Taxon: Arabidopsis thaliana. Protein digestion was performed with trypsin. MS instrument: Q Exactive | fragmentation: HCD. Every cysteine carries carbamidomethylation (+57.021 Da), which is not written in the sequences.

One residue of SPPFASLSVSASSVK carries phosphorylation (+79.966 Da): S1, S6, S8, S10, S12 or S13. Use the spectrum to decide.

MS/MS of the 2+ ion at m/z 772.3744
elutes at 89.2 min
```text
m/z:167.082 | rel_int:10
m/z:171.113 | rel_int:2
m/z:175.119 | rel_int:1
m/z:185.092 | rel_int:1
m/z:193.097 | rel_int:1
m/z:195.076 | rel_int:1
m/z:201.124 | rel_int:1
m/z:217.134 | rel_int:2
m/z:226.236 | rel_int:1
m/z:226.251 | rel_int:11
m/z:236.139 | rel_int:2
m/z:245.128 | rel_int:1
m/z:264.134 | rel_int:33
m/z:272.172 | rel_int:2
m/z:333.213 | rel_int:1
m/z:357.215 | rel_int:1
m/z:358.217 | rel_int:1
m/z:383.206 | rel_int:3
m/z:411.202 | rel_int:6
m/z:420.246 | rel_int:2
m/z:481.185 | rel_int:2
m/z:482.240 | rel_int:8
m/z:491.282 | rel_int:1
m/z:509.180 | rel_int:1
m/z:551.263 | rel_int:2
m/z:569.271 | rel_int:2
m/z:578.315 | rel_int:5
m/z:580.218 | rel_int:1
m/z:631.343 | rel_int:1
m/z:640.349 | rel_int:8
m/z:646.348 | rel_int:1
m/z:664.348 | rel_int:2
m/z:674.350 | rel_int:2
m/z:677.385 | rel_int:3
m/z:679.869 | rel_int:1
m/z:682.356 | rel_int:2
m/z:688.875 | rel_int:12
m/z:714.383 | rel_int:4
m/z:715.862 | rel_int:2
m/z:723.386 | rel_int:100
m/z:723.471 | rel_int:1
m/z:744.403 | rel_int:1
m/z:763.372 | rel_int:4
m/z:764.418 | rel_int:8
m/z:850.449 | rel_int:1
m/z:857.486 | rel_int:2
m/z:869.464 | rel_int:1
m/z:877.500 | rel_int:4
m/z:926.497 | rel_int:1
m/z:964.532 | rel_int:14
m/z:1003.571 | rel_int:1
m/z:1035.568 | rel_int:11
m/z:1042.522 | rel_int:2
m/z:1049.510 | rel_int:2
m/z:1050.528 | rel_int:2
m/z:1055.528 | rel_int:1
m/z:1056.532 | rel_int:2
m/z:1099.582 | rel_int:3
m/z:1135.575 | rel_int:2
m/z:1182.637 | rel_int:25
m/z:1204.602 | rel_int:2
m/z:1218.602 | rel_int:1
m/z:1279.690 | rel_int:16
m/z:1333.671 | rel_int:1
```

On the basis of y10 at 964.532, y12 at 1182.637 and y13 at 1279.690, the site that fits is S1, not S6. The ion evidence from y10 at 964.532, y12 at 1182.637 and y13 at 1279.690 matches a modified S1 and not a modification on S8. Judged by y10 at 964.532, y12 at 1182.637 and y13 at 1279.690, the fit is to S1 and not to S10. Site = S1; peptide = S[+79.9663]PPFASLSVSASSVK.

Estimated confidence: confident
Assignments: 333.21 [y3], 420.25 [y4], 491.28 [y5], 578.32 [y6], 677.39 [y7], 764.42 [y8], 877.50 [y9], 964.53 [y10], 1035.57 [y11], 1182.64 [y12], 1279.69 [y13], 640.35 [y13^2], 688.88 [y14^2], 509.18 [b4], 580.22 [b5], 631.34 [y13-18^2], 679.87 [y14-18^2], 167.08 [b2-98], 264.13 [b3-98], 411.20 [b4-98], 482.24 [b5-98], 569.27 [b6-98], 682.36 [b7-98], 481.19 [a4], 723.39 [precursor-98^2], 763.37 [precursor-18^2], 201.12 [int(SL)], 217.13 [int(PF-28)], 245.13 [int(PF)]